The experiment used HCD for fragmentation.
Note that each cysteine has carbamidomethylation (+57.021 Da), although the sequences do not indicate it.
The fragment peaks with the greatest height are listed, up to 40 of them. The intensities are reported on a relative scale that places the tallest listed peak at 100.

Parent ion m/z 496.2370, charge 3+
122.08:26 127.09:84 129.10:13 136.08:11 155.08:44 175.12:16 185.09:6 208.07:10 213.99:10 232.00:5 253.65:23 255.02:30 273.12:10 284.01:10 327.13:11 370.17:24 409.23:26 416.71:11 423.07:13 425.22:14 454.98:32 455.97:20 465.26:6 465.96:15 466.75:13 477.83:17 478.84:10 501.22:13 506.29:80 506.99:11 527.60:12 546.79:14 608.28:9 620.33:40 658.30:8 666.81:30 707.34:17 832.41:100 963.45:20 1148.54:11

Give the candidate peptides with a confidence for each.
  GPPSGQMPDNPPHR [near certain]

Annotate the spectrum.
[(127.09, "a2"), (155.08, "b2"), (175.12, "y1"), (185.09, "int. PS"), (253.65, "y4++"), (273.12, "int. SGQ"), (327.13, "int. PDN"), (370.17, "int. PSGQ"), (409.23, "y3"), (416.71, "y7++"), (501.22, "int. PSGQM"), (506.29, "y4"), (620.33, "y5"), (658.30, "y12-NH3++"), (666.81, "y12++"), (832.41, "y7"), (963.45, "y8"), (1148.54, "y10")]

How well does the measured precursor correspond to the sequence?
The theoretical m/z is 496.2334, which gives an error of +7.3 ppm.

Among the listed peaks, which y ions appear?
y1, y3, y4, y5, y7, y8, y10 and y12.

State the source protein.
Neuferricin (CYB5D2, Q8WUJ1), residues 224 to 237.